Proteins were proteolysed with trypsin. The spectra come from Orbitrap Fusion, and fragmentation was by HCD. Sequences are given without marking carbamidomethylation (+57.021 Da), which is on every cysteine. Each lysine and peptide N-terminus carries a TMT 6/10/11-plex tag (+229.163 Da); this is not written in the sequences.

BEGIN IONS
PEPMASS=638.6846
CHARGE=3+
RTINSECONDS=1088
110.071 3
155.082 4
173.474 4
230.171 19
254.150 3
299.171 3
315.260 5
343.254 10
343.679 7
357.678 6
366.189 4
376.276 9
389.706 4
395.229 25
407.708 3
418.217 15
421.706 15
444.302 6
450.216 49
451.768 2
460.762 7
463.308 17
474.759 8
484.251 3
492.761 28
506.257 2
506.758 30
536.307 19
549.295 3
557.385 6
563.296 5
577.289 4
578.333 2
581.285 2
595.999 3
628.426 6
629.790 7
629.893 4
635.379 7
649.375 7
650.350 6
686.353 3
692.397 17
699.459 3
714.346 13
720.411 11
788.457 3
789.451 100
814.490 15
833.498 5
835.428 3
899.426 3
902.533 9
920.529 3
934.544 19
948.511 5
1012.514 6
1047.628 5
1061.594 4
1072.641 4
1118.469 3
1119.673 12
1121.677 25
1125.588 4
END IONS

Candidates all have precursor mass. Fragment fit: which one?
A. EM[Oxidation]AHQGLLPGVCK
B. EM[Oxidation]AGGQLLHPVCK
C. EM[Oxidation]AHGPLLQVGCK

A

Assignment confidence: very high, 99%
Annotated peaks: 789.451 = y5; 450.216 = b6 2+; 506.758 = b7 2+; 395.229 = y5 2+; 536.307 = y2; 230.171 = intact tag; 692.397 = y4; 421.706 = b5 2+; 714.346 = b4; 902.533 = y6; 376.276 = y1; 635.379 = y3; 1012.514 = b7; 650.350 = b4-CH4SO; 357.678 = b4 2+; 948.511 = b7-CH4SO; 563.296 = b8 2+; 1125.588 = b8; 577.289 = b3; 155.082 = int. PG; 1061.594 = b8-CH4SO; 1072.641 = y8; 549.295 = a3; 835.428 = b6-CH4SO; 899.426 = b6; 686.353 = a4; 299.171 = int. QGL; 254.150 = int. PGV; 110.071 = immonium H; 451.768 = y6 2+
Probable second peptide in the scan: ITIAADSK (2+), giving 444.302 = b2; 463.308 = y2; 557.385 = b3; 578.333 = y3; 628.426 = b4; 649.375 = y4; 699.459 = b5; 720.411 = y5; 814.490 = b6; 833.498 = y6; 934.544 = y7